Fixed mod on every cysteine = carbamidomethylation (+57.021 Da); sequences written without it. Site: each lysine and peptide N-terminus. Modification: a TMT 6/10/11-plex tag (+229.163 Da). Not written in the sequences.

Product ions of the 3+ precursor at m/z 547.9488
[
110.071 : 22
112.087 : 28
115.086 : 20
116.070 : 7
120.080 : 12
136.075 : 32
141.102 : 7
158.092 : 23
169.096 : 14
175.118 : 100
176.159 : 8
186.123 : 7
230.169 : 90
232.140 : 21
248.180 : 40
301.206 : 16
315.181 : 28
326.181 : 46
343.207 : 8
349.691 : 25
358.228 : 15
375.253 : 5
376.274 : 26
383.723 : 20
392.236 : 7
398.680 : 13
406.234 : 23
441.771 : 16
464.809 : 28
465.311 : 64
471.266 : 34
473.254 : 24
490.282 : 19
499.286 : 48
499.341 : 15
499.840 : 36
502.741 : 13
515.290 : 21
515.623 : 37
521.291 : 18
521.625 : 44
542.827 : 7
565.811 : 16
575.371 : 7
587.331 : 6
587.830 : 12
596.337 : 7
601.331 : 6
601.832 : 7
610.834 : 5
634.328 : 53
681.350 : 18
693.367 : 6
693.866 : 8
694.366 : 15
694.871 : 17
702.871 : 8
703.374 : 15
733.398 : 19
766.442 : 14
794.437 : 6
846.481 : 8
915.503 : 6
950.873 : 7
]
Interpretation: AGDRS(+79.97)LVYGAPAR (almost certain, 99%)
Modifications: phosphorylation on S5
Calculated mass: 1640.8239 Da
Precursor error: +0.4 ppm
Taxon: Chlamydomonas reinhardtii
Order taken from the database: G9-A10, P11-A12
Fragment ions:
[
110.071 : 22 "none"
112.087 : 28 "imm R-NH3"
115.086 : 20 "none"
116.070 : 7 "none"
120.080 : 12 "none"
136.075 : 32 "imm Y"
141.102 : 7 "none"
158.092 : 23 "y1-NH3"
169.096 : 14 "none"
175.118 : 100 "y1"
176.159 : 8 "none"
186.123 : 7 "none"
230.169 : 90 "cleaved tag"
232.140 : 21 "none"
248.180 : 40 "none"
301.206 : 16 "b1"
315.181 : 28 "b4++"
326.181 : 46 "y3-NH3"
343.207 : 8 "y3"
349.691 : 25 "b5-H3PO4++"
358.228 : 15 "b2"
375.253 : 5 "none"
376.274 : 26 "none"
383.723 : 20 "none"
392.236 : 7 "none"
398.680 : 13 "b5++"
406.234 : 23 "b6-H3PO4++"
441.771 : 16 "none"
464.809 : 28 "none"
465.311 : 64 "none"
471.266 : 34 "y5"
473.254 : 24 "b3"
490.282 : 19 "none"
499.286 : 48 "none"
499.341 : 15 "none"
499.840 : 36 "none"
502.741 : 13 "none"
515.290 : 21 "precursor-H3PO4+++"
515.623 : 37 "precursor-H3PO4+++ isotope"
521.291 : 18 "none"
521.625 : 44 "none"
542.827 : 7 "none"
565.811 : 16 "b9-H3PO4++"
575.371 : 7 "none"
587.331 : 6 "none"
587.830 : 12 "none"
596.337 : 7 "none"
601.331 : 6 "b10-H3PO4++"
601.832 : 7 "b10-H3PO4++ isotope"
610.834 : 5 "none"
634.328 : 53 "y6"
681.350 : 18 "none"
693.367 : 6 "none"
693.866 : 8 "none"
694.366 : 15 "none"
694.871 : 17 "none"
702.871 : 8 "none"
703.374 : 15 "none"
733.398 : 19 "y7"
766.442 : 14 "none"
794.437 : 6 "none"
846.481 : 8 "y8"
915.503 : 6 "y9-H3PO4"
950.873 : 7 "none"
]

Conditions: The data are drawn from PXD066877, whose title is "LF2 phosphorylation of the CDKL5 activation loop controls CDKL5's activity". Organism(s): Chlamydomonas reinhardtii. The study asks how the kinase CDKL5 (LF5) is activated by LF2 and how its loss changes cilia in Chlamydomonas. Purified flagella from wild type and lf5 mutant cells, along with CDKL5 mutant and rescued strains, were compared by TMT-labelled proteomics and phosphoproteomics. Each run holds a TMT mix of several strains. Sample details: method: TMT 6-plex, Q Exactive Plus. Enzymatic digestion was performed using trypsin. The method of fragmentation was HCD.